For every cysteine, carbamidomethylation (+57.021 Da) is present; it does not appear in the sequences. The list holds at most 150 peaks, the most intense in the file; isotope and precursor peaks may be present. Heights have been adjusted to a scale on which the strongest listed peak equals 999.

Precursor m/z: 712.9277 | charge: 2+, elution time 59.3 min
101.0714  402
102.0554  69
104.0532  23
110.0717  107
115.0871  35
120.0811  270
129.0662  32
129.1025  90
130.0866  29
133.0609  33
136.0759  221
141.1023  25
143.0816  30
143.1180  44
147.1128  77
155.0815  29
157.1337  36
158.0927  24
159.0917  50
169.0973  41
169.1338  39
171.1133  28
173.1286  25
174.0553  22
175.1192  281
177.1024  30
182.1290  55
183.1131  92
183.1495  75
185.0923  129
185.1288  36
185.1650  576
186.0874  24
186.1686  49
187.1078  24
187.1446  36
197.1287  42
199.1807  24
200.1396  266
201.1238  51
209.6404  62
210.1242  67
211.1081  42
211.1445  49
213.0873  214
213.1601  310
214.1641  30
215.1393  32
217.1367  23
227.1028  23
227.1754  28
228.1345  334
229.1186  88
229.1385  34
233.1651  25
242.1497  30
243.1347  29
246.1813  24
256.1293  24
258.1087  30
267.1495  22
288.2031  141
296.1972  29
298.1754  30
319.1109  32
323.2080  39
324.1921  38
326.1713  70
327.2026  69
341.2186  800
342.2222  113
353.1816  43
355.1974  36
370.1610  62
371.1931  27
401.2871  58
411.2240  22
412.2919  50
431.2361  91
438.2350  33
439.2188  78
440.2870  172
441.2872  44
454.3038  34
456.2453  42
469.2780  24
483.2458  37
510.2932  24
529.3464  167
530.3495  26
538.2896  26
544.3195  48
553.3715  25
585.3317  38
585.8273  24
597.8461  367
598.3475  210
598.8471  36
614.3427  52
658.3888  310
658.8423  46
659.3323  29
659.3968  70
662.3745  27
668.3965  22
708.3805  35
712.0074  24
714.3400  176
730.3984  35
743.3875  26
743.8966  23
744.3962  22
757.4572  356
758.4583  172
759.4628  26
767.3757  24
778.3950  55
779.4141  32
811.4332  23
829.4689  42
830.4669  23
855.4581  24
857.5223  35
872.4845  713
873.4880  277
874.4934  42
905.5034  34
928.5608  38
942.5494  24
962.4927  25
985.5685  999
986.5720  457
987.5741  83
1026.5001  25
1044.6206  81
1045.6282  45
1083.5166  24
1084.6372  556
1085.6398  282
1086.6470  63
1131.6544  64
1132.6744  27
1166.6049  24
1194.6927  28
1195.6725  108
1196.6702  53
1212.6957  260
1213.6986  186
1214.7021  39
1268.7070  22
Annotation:
- 985.5685: y8
- 341.2186: b3
- 872.4845: y7
- 185.1650: a2
- 1084.6372: y9
- 986.5720: y8+i
- 101.0714: imm(Q)
- 597.8461: y10-H2O²⁺
- 757.4572: y6
- 228.1345: internal VQ
- 213.1601: b2
- 658.3888: y5
- 1085.6398: y9+i
- 175.1192: y1
- 873.4880: y7+i
- 200.1396: internal VQ-CO
- 1212.6957: y10
- 598.3475: y10-H2O²⁺+i
- 1213.6986: y10+i
- 440.2870: b4
- 758.4583: y6+i
- 529.3464: y4
- 288.2031: y2
- 342.2222: b3+i
- 1195.6725: y10-NH3
- 229.1186: internal LD
- 987.5741: y8+2i
- 659.3968: y5+i
- 327.2026: internal VQV
- 102.0554: imm(E)
- 1086.6470: y9+2i
- 401.2871: y3
- 1196.6702: y10-NH3+i
- 201.1238: internal LD-CO
- 412.2919: a4
- 186.1686: a2+i
- 441.2872: b4+i
- 353.1816: internal EQI-H2O
- 456.2453: internal QVLD
- 874.4934: y7+2i
- 323.2080: b3-H2O
- 1214.7021: y10+2i
- 324.1921: b3-NH3
- 598.8471: y10-H2O²⁺+2i
- 229.1385: internal VQ+i
- 214.1641: b2+i
- 258.1087: internal EQ
- 242.1497: internal QI
- 1194.6927: y10-H2O
- 227.1754: internal IL
- 371.1931: internal EQI
- 530.3495: y4+i
- 759.4628: y6+2i
- 553.3715: b5
- 855.4581: y7-NH3
- 158.0927: y1-NH3
- 199.1807: internal IL-CO
- 668.3965: b6
Best match: LVQVLDVEQILR
Confidence: 0.99
PTMs: none | Theoretical neutral mass: 1423.8399 Da | Bonds covered: 10 of 11 | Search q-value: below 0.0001 | Species: Cupriavidus necator | Order taken from the database: L1-V2

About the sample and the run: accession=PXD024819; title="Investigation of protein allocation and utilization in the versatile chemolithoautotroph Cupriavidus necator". Biological source: Cupriavidus necator H16. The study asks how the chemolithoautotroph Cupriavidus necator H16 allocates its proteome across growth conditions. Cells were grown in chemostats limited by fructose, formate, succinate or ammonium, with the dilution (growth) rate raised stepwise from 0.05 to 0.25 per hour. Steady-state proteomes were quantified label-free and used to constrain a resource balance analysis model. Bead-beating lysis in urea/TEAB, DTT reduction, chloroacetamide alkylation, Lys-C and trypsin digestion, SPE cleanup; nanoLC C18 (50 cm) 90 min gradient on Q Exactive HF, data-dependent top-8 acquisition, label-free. Experimental condition: strain: H16 (DSM 428); genome: GCA_000009285.2; material: whole cells; setting: chemostat steady state; medium: minimal medium, ammonium limitation (fructose carbon source); dilution rate: 0.25 per hour. Cleavage enzyme: trypsin. How were the spectra acquired? On Q Exactive HF, using HCD.